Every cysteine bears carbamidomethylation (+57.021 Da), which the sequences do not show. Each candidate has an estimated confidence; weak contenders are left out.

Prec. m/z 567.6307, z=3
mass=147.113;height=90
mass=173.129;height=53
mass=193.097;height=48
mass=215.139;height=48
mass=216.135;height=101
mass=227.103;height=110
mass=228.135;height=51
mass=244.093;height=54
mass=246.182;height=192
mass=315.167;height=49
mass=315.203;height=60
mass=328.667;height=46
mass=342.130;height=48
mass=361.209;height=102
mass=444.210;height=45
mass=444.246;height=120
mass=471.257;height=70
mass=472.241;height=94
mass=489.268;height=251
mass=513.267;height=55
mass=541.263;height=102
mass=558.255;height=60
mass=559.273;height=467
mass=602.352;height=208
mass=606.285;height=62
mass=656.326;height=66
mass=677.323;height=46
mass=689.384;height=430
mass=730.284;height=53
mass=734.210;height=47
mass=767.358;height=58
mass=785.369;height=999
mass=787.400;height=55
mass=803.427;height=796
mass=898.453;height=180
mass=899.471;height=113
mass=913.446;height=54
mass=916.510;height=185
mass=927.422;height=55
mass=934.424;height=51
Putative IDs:
* SKVEDPEINSIQDVK [99%]
Mods: none | Calculated monoisotopic mass: 1699.8628 Da | Explained intensity: 86% | Cleavages seen: 13 of 14 | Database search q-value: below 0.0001 | Residues whose order the peaks leave open: S1-K2
Interpreted peaks:
785.37,b(7)
803.43,y(7)
559.27,b(5)
689.38,y(6)
489.27,y(4)
602.35,y(5)
246.18,y(2)
916.51,y(8)
898.45,b(8)
444.25,b(4)
227.10,int PE
361.21,y(3)
541.26,b(5)-H2O
216.14,b(2)
472.24,y(4)-NH3
147.11,y(1)
471.26,y(4)-H2O
656.33,b(6)
315.20,b(3)
767.36,b(7)-H2O
244.09,int QD
228.14,int IN
315.17,int INS
342.13,int EDP
328.67,b(6)^2
444.21,int EINS

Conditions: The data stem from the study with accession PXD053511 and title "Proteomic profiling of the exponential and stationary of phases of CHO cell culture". Species: Cricetulus griseus. Conditions of this sample: strain: CHO-K1GS (non-antibody producing); material: cell pellet; medium: CD FortiCHO with 4 mM L-glutamine; treatment: cycloheximide before harvest; dose: 100 µg/ml for 5 min; time: 96 h (exponential phase). Protease used: trypsin. Acquisition: HCD on Orbitrap Eclipse.